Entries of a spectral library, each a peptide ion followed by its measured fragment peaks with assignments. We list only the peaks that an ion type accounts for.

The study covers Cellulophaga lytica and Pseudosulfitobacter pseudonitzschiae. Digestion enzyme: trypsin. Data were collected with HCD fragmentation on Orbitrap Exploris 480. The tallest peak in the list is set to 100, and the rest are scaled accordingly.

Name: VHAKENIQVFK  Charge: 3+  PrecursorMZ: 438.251
101.071 8 Q immonium
102.055 14 E immonium
110.071 28 H immonium
120.081 33 F immonium
129.102 100 y(1)-H2O
130.086 29 y(1)-NH3
147.113 43 y(1)
209.140 11 a(2)
237.135 33 b(2)
276.171 7 y(2)-H2O
294.182 33 y(2)
308.173 7 b(3)
341.219 48 internal-IQV
393.251 18 y(3)
405.229 100 y(10)+++
432.249 6 prec-H2O+++
452.239 12 b(8)-NH3++
460.752 25 b(8)++
503.294 21 y(8)++
504.283 21 y(4)-NH3
510.280 8 b(9)++
521.308 25 y(4)
538.808 34 y(9)++
607.335 25 y(10)++
634.392 8 y(5)
679.350 6 b(6)
748.435 8 y(6)
792.436 5 b(7)
877.478 21 y(7)
920.501 10 b(8)
1005.574 9 y(8)
ID confidence: 99%

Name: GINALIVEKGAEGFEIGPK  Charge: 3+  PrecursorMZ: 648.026
102.055 6 E immonium
120.081 14 F immonium
129.102 33 y(1)-H2O
130.086 13 y(1)-NH3
143.118 100 a(2)
147.113 30 y(1)
171.113 25 b(2)
244.167 6 y(2)
285.156 43 b(3)
299.171 22 internal-INA
301.188 19 y(3)
328.200 9 a(4)
356.192 34 b(4)
412.254 10 internal-INAL
414.271 11 y(4)
452.253 9 b(5)-NH3
469.278 11 b(5)
566.804 38 y(11)++
622.316 8 y(12)-H2O++
631.320 17 y(12)++
680.857 57 y(13)++
737.402 82 y(14)++
747.406 25 y(7)
793.943 53 y(15)++
829.468 28 y(16)++
876.454 19 y(8)
877.972 9 y(17)-NH3++
886.486 49 y(17)++
947.479 10 y(9)
1004.505 66 y(10)
1261.642 20 y(12)
1360.717 14 y(13)
1473.800 5 y(14)
ID confidence: 99%

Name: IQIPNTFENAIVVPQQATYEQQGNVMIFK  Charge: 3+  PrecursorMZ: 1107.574
101.071 4 Q immonium
129.102 7 y(1)-H2O
130.086 5 y(1)-NH3
147.113 14 y(1)
198.124 5 internal-PQ-CO
225.123 4 b(2)-NH3
226.119 30 internal-PQ
242.150 59 b(2)
294.181 47 y(2)
313.151 6 internal-PNT
354.178 42 internal-PQQ
355.234 20 b(3)
407.265 22 y(3)
425.215 25 internal-PQQA
526.263 15 internal-PQQAT
538.307 32 y(4)
589.262 13 internal-PNTFE
637.375 9 y(5)
667.376 6 b(6)
689.328 8 internal-PQQATY
703.305 11 internal-PNTFEN
751.416 6 y(6)
808.440 31 y(7)
814.446 5 b(7)
819.901 4 y(14)-H2O++
828.903 5 y(14)++
919.468 6 y(8)-NH3
932.462 16 y(16)-H2O++
932.951 29 y(16)-NH3++
936.501 19 y(8)
941.463 100 y(16)++
943.487 8 b(8)
982.485 4 y(17)-NH3++
991.002 27 y(17)++
1047.532 10 y(9)-NH3
1057.531 9 b(9)
1064.558 23 y(9)
1111.546 10 b(10)-NH3
1128.569 46 b(10)
1193.602 33 y(10)
1224.632 7 b(11)-NH3
1241.649 23 b(11)
1323.701 6 b(12)-NH3
1340.723 19 b(12)
1356.662 25 y(11)
1422.763 6 b(13)-NH3
1439.787 23 b(13)
1457.711 24 y(12)
1528.746 17 y(13)
1656.818 8 y(14)
1881.915 21 y(16)
ID confidence: 99%

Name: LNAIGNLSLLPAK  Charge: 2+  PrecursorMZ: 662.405
129.102 10 y(1)-H2O
130.087 4 y(1)-NH3
141.103 3 internal-PA-CO
147.113 11 y(1)
157.134 9 internal-AI-CO
158.092 4 internal-NA-CO
169.097 3 internal-PA
172.072 3 internal-GN
185.131 4 internal-AI
186.087 7 internal-NA
200.139 8 a(2)
211.108 11 b(2)-NH3
218.150 4 y(2)
228.134 71 b(2)
242.149 4 internal-AIG
281.160 4 b(3)-H2O
282.146 3 b(3)-NH3
285.155 7 internal-IGN
297.192 4 y(3)-H2O
299.172 81 b(3)
315.203 80 y(3)
412.255 4 b(4)
428.290 18 y(4)
469.275 3 b(5)
541.372 5 y(5)
566.295 5 b(6)-NH3
628.403 24 y(6)
679.383 3 b(7)-NH3
741.491 9 y(7)
855.531 11 y(8)
878.511 2 b(9)-H2O
879.501 4 b(9)-NH3
895.528 3 y(9)-NH3
896.524 3 b(9)
912.552 100 y(9)
1025.635 34 y(10)
1096.673 33 y(11)
1210.724 6 y(12)
ID confidence: 99%